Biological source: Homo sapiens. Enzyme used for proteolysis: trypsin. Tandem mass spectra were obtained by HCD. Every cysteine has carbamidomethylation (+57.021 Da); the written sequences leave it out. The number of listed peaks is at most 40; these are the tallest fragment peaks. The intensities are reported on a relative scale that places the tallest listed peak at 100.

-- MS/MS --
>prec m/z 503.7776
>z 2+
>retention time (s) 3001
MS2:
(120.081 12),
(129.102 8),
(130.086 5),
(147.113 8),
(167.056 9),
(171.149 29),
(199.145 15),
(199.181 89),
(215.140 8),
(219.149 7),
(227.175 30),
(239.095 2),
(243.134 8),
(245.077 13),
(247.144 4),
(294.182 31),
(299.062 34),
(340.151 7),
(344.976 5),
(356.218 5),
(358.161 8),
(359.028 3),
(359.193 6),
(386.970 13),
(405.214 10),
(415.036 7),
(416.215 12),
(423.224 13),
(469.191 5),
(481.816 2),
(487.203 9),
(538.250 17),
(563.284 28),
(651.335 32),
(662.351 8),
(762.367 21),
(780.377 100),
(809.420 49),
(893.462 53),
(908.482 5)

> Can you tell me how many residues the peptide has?
Length: 8 residues.

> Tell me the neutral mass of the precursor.
With 1.00728 as the proton mass, (m/z − 1.00728) × 2 = 1005.541 Da.

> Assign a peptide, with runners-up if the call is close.
ILELDQ(deam)FK (99%)

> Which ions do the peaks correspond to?
- 780.377: y6
- 199.181: a2
- 893.462: y7
- 651.335: y5
- 294.182: y2
- 227.175: b2
- 762.367: y6-H2O
- 538.250: y4
- 423.224: y3
- 245.077: int(DQ(deam))
- 120.081: imm F
- 405.214: y3-H2O
- 487.203: int(ELDQ(deam))
- 147.113: y1
- 243.134: int(LE)
- 129.102: y1-H2O
- 215.140: int(LE-CO)
- 358.161: int(ELD)
- 340.151: int(ELD-H2O)
- 356.218: b3
- 130.086: y1-NH3

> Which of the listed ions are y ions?
y1, y2, y3, y4, y5, y6 and y7.